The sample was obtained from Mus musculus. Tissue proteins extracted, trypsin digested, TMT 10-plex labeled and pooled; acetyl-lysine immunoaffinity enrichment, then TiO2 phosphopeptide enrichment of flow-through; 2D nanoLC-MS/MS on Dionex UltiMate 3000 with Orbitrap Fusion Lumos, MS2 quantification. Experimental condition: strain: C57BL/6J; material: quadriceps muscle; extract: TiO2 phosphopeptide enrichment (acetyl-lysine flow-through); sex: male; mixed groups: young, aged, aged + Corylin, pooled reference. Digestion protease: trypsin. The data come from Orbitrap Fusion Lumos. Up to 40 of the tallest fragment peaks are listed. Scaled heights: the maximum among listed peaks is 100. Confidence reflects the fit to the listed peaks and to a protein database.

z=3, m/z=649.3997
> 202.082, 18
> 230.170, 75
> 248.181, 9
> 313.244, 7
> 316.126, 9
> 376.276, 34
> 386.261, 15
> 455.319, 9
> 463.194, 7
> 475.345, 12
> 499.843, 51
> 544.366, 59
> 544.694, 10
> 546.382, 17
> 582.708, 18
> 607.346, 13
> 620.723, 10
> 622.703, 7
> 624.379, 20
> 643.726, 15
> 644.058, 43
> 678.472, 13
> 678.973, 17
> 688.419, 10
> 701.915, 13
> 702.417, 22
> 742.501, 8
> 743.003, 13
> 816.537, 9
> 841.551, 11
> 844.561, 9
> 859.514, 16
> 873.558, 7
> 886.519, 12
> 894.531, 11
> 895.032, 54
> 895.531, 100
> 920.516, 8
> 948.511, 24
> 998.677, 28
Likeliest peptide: SNNFQK[TMT6plex]PK[TMT6plex]PAK[TMT6plex]
Posterior probability: 0.99
Runners-up: none close
Molecular formula: C80[13C]12H151N20[15N]3O22
Precursor mass error: +2.8 ppm
Backbone bonds with an ion: 7 of 10
Order not shown by the fragments: S1-N2, P7-K8, P9-A10
Peak assignments: 230.170 = tag ion | 544.366 = y3 | 499.843 = y5 2+ | 376.276 = y1 | 998.677 = y5 | 948.511 = b6 | 202.082 = b2 | 678.973 = y6 2+ M+1 | 643.726 = parent-NH3 3+ | 743.003 = y7 2+ M+1 | 678.472 = y6 2+ | 701.915 = b8 2+ | 316.126 = b3 | 742.501 = y7 2+ | 920.516 = a6 | 463.194 = b4